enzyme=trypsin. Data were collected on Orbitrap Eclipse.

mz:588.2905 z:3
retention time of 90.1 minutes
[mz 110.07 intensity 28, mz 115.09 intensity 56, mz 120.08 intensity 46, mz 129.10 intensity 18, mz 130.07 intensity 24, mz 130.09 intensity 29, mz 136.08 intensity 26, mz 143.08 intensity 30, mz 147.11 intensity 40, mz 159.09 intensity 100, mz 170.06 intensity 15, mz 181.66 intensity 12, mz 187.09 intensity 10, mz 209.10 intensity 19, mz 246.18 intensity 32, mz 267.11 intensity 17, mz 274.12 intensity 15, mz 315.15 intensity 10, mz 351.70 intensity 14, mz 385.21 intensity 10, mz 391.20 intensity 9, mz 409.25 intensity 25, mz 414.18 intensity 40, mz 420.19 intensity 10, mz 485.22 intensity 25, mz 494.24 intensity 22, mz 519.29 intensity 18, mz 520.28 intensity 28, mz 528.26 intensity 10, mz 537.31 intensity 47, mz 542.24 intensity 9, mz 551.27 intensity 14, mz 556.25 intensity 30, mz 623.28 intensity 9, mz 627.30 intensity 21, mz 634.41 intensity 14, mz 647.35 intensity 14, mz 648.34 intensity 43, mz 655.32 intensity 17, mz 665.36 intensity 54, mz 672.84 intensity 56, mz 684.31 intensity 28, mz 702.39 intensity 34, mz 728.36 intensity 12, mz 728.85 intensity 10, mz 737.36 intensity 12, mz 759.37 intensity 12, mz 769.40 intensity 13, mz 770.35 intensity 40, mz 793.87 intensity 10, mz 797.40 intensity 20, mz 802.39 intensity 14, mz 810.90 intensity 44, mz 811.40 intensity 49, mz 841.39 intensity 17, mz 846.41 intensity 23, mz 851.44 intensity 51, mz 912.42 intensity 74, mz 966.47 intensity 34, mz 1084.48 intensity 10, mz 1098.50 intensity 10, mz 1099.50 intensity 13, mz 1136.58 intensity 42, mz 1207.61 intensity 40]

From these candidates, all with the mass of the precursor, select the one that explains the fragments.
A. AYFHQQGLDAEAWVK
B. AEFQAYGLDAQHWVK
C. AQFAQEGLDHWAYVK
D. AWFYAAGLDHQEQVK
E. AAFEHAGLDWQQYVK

The answer is E, AAFEHAGLDWQQYVK.

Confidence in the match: 99%
Peak assignments:
| m/z | ion |
|---|---|
| 110.07 | imm. H |
| 115.09 | a2 |
| 120.08 | imm. F |
| 129.10 | y1-18 |
| 130.09 | y1-17 |
| 136.08 | imm. Y |
| 143.08 | b2 |
| 147.11 | y1 |
| 159.09 | imm. W |
| 209.10 | int. HA |
| 246.18 | y2 |
| 267.11 | int. EH |
| 315.15 | int. WQ |
| 391.20 | int. QYV |
| 409.25 | y3 |
| 414.18 | int. FEH |
| 420.19 | int. QQY |
| 485.22 | int. AFEH |
| 519.29 | y4-18 |
| 520.28 | y4-17 |
| 528.26 | a5 |
| 537.31 | y4 |
| 556.25 | b5 |
| 648.34 | y5-17 |
| 665.36 | y5 |
| 672.84 | y11(2+) |
| 684.31 | b7 |
| 728.36 | y12-18(2+) |
| 728.85 | y12-17(2+) |
| 737.36 | y12(2+) |
| 769.40 | a8 |
| 797.40 | b8 |
| 802.39 | y13-17(2+) |
| 810.90 | y13(2+) |
| 811.40 | y13(2+) M+1 |
| 846.41 | y14(2+) |
| 851.44 | y6 |
| 912.42 | b9 |
| 966.47 | y7 |
| 1098.50 | b10 |
| 1136.58 | y9 |
| 1207.61 | y10 |